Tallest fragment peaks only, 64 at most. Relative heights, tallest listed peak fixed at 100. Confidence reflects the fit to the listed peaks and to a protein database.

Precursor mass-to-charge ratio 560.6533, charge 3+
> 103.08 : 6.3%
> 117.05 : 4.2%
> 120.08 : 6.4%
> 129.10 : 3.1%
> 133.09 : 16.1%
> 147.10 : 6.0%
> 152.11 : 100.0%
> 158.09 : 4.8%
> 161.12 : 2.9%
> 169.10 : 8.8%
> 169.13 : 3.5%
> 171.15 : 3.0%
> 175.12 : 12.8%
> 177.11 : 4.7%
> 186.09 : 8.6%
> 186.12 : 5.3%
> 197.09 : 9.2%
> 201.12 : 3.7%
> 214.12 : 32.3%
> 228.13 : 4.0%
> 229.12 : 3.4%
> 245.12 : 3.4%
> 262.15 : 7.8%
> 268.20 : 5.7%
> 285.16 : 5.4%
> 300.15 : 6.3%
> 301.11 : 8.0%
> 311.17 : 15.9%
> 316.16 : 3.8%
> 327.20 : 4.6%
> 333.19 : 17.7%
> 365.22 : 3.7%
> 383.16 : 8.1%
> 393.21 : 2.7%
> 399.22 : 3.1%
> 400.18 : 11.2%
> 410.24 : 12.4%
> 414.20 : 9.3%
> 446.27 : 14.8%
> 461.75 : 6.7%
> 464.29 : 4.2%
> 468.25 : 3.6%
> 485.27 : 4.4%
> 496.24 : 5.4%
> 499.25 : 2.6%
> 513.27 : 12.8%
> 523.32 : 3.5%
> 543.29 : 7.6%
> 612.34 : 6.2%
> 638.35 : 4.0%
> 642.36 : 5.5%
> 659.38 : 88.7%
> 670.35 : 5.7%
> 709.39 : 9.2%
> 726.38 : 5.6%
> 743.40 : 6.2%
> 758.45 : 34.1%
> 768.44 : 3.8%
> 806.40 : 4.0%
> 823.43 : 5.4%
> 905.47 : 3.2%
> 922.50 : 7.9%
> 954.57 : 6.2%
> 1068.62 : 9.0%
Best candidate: VNADIVNK(cr)VVNLASR 99%
PTMs: crotonylation on K8 | Error: +0.9 ppm | Explained intensity: 65% | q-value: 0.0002 | Protein's organism: Escherichia coli | Precursor neutral mass: 1678.938 Da | Residues whose order the peaks leave open: V1-N2, V10-N11
Peak identities: 158.09 y1-NH3, 175.12 y1, 186.09 int NA, 186.12 a2, 197.09 b2-NH3, 201.12 int DI-CO, 214.12 b2, 228.13 int NL, 229.12 int DI, 245.12 y2-NH3, 262.15 y2, 285.16 b3, 300.15 int ADI, 301.11 int NAD, 311.17 int NK(cr), 316.16 y3-NH3, 327.20 int IVN, 333.19 y3, 383.16 b4-NH3, 399.22 int ADIV, 400.18 b4, 410.24 int VNK(cr), 414.20 int NADI, 446.27 y4, 461.75 b8^2, 485.27 a5, 496.24 b5-NH3, 513.27 b5, 523.32 int IVNK(cr), 543.29 y5-NH3, 612.34 b6, 642.36 y6-NH3, 659.38 y6, 726.38 b7, 758.45 y7, 905.47 b8-NH3, 922.50 b8, 954.57 y8, 1068.62 y9

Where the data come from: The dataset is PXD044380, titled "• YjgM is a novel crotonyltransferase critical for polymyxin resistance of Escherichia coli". This one is from Escherichia coli. The study asks whether lysine crotonylation occurs in Escherichia coli and how the crotonyltransferase YjgM affects polymyxin resistance through crotonylation of PmrA. Crotonylated peptides were enriched from whole-cell protein digests and analysed by LC-MS/MS. Only one wild-type run is deposited here. The sample: material: whole-cell protein; genotype: wild type; extract: crotonyl-lysine peptide enrichment. enzyme=trypsin. Acquisition details: instrument Q Exactive, fragmentation HCD.